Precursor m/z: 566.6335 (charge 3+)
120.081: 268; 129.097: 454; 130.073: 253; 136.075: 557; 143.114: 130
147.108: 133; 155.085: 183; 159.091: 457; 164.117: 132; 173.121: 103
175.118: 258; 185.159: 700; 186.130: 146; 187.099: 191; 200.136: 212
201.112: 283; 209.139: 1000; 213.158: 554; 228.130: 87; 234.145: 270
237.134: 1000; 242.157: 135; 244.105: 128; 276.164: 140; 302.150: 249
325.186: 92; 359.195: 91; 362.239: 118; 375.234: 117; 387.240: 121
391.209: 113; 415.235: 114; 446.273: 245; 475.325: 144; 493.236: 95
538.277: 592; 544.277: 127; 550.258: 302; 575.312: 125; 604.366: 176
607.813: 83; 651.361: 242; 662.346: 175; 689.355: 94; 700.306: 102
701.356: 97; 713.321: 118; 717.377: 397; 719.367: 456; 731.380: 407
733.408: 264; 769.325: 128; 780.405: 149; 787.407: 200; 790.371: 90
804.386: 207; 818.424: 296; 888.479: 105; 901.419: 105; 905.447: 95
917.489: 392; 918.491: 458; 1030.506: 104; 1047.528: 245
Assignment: HVPGFIENAEELKSK
Confidence in the match: high, 99%
Monoisotopic mass: 1696.8784 Da | Error: +0.1 ppm | Matched intensity: 39% | Bond coverage: 10 of 14 | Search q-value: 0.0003 | Measured neutral mass: 1696.879 Da | Residues the ladder does not order: H1-V2, P3-G4, N8-A9, S14-K15
What each peak is:
120.081: 268 (F immonium); 129.097: 454 (?); 130.073: 253 (?); 136.075: 557 (?); 143.114: 130 (?)
147.108: 133 (?); 155.085: 183 (?); 159.091: 457 (?); 164.117: 132 (?); 173.121: 103 (?)
175.118: 258 (?); 185.159: 700 (?); 186.130: 146 (?); 187.099: 191 (?); 200.136: 212 (?)
201.112: 283 (?); 209.139: 1000 (a2); 213.158: 554 (?); 228.130: 87 (?); 234.145: 270 (y2)
237.134: 1000 (b2); 242.157: 135 (?); 244.105: 128 (?); 276.164: 140 (?); 302.150: 249 (internal PGF)
325.186: 92 (?); 359.195: 91 (?); 362.239: 118 (y3); 375.234: 117 (?); 387.240: 121 (?)
391.209: 113 (b4); 415.235: 114 (internal PGFI); 446.273: 245 (?); 475.325: 144 (y4); 493.236: 95 (?)
538.277: 592 (b5); 544.277: 127 (internal PGFIE); 550.258: 302 (?); 575.312: 125 (?); 604.366: 176 (y5)
607.813: 83 (?); 651.361: 242 (b6); 662.346: 175 (?); 689.355: 94 (?); 700.306: 102 (?)
701.356: 97 (?); 713.321: 118 (?); 717.377: 397 (?); 719.367: 456 (?); 731.380: 407 (y13 2+)
733.408: 264 (y6); 769.325: 128 (?); 780.405: 149 (b7); 787.407: 200 (?); 790.371: 90 (?)
804.386: 207 (?); 818.424: 296 (?); 888.479: 105 (?); 901.419: 105 (?); 905.447: 95 (?)
917.489: 392 (?); 918.491: 458 (y8); 1030.506: 104 (y9-NH3); 1047.528: 245 (y9)

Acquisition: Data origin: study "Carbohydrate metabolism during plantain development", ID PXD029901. The sample derives from Musa AAB Group. Sample conditions: material: fruit pulp; extract: phenol extraction, ammonium acetate precipitation, tryptic digest. Protease used: trypsin. The peptides were measured on Q Exactive.